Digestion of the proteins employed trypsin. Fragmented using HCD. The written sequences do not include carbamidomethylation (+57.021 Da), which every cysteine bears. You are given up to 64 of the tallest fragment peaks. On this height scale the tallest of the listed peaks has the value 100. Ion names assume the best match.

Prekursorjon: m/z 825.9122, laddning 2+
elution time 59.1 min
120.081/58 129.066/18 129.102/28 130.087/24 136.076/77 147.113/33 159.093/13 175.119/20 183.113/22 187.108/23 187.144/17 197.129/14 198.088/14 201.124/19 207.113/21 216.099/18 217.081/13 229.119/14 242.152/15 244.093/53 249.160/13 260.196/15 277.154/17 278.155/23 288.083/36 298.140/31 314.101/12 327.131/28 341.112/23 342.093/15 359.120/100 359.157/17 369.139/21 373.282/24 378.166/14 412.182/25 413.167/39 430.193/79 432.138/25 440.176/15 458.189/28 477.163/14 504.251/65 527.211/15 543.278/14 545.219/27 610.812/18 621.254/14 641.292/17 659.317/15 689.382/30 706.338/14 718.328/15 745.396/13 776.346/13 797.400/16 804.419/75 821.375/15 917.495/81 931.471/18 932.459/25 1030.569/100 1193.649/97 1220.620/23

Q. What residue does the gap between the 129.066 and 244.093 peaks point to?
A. Subtraction gives 115.027, which matches the residue mass of aspartate (D) (115.027).

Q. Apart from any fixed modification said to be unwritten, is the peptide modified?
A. No modifications to list.

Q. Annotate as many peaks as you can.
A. 359.120 -> b4 | 1030.569 -> y9 | 1193.649 -> y10 | 917.495 -> y8 | 430.193 -> a5 | 136.076 -> immonium Y | 804.419 -> y7 | 244.093 -> b3 | 288.083 -> int(GDD) | 147.113 -> y1 | 689.382 -> y6 | 458.189 -> b5 | 129.102 -> y1-H2O | 432.138 -> int(DNSD) | 130.087 -> y1-NH3 | 373.282 -> y3 | 341.112 -> b4-H2O | 201.124 -> int(LD-CO) | 216.099 -> a3 | 129.066 -> b2 | 277.154 -> int(YL) | 260.196 -> y2 | 440.176 -> b5-H2O | 621.254 -> b6 | 378.166 -> int(DVY) | 229.119 -> int(LD) | 249.160 -> int(YL-CO)

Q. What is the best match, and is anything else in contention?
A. AGDDVYLLDNSDLIK
Estimated probability: 0.90

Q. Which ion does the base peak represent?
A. The ion b4 accounts for m/z 359.120: the first 4 residues (AGDD), charge 1+.